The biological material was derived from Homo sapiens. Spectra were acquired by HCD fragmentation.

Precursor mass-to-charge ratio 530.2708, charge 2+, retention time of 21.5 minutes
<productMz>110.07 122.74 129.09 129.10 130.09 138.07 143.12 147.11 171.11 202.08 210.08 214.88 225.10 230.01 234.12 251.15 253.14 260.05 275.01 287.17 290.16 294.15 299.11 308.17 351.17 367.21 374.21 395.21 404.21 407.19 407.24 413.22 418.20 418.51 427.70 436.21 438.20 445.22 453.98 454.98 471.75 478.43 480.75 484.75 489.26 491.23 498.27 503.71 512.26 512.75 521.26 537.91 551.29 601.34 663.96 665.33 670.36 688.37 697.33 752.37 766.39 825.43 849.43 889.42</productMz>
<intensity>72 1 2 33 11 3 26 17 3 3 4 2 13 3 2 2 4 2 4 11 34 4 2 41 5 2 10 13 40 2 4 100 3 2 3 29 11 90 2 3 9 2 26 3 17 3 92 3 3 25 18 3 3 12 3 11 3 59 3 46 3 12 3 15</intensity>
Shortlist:
1. GLHSNISGM[+15.9949]K [very strong, 99%]
Chemical formula: C43H74N14O15S | Calculated monoisotopic mass: 1058.5179 Da | Precursor mass error: +8.6 ppm | Species: Homo sapiens | Neutral mass: 1058.527 Da
Annotation:
- 110.07: imm. H
- 129.10: y1-H2O
- 130.09: y1-NH3
- 143.12: a2
- 147.11: y1
- 171.11: b2
- 202.08: int(SN)
- 225.10: int(HS)
- 251.15: int(LH)
- 287.17: y3-CH4SO
- 290.16: b3-H2O
- 294.15: y2
- 308.17: b3
- 351.17: y3
- 374.21: y4-CH4SO
- 395.21: b4
- 413.22: y8-CH4SO++
- 436.21: y8-H2O++
- 438.20: y4
- 445.22: y8++
- 491.23: b5-H2O
- 498.27: p-CH4SO++
- 521.26: p-H2O++
- 551.29: y5
- 601.34: y6-CH4SO
- 665.33: y6
- 688.37: y7-CH4SO
- 752.37: y7
- 766.39: b8
- 825.43: y8-CH4SO
- 849.43: b9-CH4SO
- 889.42: y8